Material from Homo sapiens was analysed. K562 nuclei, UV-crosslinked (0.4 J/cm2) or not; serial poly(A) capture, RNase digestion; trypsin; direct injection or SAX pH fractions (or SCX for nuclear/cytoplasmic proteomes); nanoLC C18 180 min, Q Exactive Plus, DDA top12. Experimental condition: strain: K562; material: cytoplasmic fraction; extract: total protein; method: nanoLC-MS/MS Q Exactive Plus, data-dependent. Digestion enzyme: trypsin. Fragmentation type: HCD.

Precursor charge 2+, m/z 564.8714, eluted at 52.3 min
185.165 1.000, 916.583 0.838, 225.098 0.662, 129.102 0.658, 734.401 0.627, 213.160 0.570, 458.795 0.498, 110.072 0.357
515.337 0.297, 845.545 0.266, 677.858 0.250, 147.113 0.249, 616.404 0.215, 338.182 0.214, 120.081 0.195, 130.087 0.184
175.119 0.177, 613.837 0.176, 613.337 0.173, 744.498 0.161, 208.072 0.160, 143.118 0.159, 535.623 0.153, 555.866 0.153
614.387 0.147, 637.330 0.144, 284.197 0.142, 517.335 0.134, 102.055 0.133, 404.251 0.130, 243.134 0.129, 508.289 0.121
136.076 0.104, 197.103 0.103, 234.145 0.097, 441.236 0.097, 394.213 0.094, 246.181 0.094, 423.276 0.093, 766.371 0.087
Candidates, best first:
1. VIATKVLGTVK - 50%
2. VLATKVLGTVK - 50%
The sequence fits with Ile and with Leu.
Ion assignments for the first candidate:
y1-H2O: 129.102
y1-NH3: 130.087
y1: 147.113
a2: 185.165
b2: 213.160
y2: 246.181
b3: 284.197
y4: 404.251
y8++: 423.276
y9++: 458.795
y10++: 515.337
y5: 517.335
precursor-H2O++: 555.866
y6: 616.404
y7: 744.498
y8: 845.545
y9: 916.583